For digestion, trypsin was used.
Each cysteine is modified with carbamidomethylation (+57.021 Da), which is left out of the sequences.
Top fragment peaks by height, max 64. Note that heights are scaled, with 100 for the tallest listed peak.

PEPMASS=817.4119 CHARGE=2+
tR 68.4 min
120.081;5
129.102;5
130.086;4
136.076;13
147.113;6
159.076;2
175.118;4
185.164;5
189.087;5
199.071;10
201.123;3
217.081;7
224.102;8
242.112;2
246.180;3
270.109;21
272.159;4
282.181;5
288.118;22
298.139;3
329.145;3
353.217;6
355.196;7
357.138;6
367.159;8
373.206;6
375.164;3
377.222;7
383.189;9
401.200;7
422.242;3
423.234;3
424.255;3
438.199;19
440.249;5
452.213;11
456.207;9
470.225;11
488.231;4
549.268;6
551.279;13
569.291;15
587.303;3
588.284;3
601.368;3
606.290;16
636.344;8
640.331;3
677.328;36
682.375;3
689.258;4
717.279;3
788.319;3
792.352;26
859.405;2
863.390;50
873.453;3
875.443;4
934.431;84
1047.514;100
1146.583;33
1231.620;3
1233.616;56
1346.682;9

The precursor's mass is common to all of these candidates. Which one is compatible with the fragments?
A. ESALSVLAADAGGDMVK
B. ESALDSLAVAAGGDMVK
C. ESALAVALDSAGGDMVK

Option A. Matching b and y ions: 18 for A, 11 for B and 11 for C.

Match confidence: confident, 99%
Fragment ions: y1 at 147.113, y2 at 246.180, y3 at 377.222, y5 at 549.268, y6 at 606.290, y7 at 677.328, y8 at 792.352, y9 at 863.390, y10 at 934.431, y11 at 1047.514, y12 at 1146.583, y13 at 1233.616, y14 at 1346.682, b2 at 217.081, b3 at 288.118, b4 at 401.200, b5 at 488.231, b6 at 587.303, y1-H2O at 129.102, y1-NH3 at 130.086, y6-H2O at 588.284, b2-H2O at 199.071, b3-H2O at 270.109, b4-H2O at 383.189, b5-H2O at 470.225, b6-H2O at 569.291, b7-H2O at 682.375, a2 at 189.087, a4 at 373.206, internal SA at 159.076, internal LS at 201.123, internal SAL at 272.159, internal AADA at 329.145